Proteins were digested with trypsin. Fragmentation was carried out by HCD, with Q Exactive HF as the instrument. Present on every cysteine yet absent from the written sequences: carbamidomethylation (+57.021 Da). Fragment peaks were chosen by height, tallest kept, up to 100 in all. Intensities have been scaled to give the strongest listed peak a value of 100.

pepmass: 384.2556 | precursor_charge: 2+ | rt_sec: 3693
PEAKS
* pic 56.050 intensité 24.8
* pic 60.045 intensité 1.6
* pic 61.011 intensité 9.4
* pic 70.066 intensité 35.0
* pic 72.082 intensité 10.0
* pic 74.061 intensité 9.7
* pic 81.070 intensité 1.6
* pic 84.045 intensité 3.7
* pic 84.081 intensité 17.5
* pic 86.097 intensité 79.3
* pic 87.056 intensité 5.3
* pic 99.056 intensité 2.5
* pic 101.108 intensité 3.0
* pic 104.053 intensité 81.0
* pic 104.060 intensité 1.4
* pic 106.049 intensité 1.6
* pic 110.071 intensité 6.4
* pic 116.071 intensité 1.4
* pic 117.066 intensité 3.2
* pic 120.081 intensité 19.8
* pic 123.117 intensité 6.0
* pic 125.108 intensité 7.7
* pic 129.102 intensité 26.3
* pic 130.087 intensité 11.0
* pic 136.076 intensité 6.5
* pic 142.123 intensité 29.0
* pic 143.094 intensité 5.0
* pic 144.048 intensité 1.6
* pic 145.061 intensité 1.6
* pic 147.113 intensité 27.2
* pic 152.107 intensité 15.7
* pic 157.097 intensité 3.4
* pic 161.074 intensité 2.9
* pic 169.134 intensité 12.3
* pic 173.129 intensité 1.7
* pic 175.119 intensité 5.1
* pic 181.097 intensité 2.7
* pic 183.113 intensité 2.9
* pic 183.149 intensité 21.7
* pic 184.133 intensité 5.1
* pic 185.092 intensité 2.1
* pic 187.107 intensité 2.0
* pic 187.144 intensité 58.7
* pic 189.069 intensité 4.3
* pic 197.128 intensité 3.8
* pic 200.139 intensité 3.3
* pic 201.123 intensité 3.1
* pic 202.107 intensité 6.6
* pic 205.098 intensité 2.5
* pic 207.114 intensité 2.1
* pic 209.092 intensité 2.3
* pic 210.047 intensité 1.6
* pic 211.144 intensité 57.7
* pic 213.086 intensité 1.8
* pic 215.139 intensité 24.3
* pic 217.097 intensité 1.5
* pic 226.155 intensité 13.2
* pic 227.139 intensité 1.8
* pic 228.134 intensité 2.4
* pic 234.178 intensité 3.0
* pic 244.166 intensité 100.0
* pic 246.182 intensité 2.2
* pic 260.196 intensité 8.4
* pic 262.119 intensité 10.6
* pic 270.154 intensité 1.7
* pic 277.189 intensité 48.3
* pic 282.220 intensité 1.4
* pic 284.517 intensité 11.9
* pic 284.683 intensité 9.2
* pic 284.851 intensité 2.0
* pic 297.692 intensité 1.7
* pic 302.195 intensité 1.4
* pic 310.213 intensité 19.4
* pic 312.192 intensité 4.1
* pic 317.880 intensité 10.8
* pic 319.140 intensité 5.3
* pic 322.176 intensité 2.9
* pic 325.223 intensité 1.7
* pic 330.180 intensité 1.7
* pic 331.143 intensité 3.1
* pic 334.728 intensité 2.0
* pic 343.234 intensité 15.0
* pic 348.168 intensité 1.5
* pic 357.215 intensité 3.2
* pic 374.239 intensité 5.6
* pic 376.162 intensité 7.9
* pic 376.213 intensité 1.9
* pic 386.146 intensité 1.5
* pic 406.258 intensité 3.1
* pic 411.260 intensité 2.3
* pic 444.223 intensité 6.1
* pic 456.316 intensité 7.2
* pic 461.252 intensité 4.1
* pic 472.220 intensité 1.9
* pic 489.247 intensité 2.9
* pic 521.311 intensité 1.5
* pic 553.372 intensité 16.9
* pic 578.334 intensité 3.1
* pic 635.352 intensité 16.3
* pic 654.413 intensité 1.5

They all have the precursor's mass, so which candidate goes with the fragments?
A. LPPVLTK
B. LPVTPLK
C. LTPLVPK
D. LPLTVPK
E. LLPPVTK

Best fit: C
Matched ions (b and y): 3 for A, 6 for B, 9 for C, 5 for D and 2 for E.

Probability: 95%
Assigned peaks: y1 at 147.113, y2 at 244.166, y3 at 343.234, y4 at 456.316, y5 at 553.372, y5²⁺ at 277.189, y6 at 654.413, b2 at 215.139, b3 at 312.192, y1-H2O at 129.102, y1-NH3 at 130.087, y2-H2O at 226.155, y2-NH3 at 227.139, y3-H2O at 325.223, b2-H2O at 197.128, a2 at 187.144, internal-PL-CO at 183.149, internal-PL at 211.144, internal-PLV at 310.213, internal-TPLV at 411.260, imm(P) at 70.066, imm(V) at 72.082, imm(T) at 74.061, imm(K-NH3) at 84.081, imm(L/I) at 86.097, imm(K) at 101.108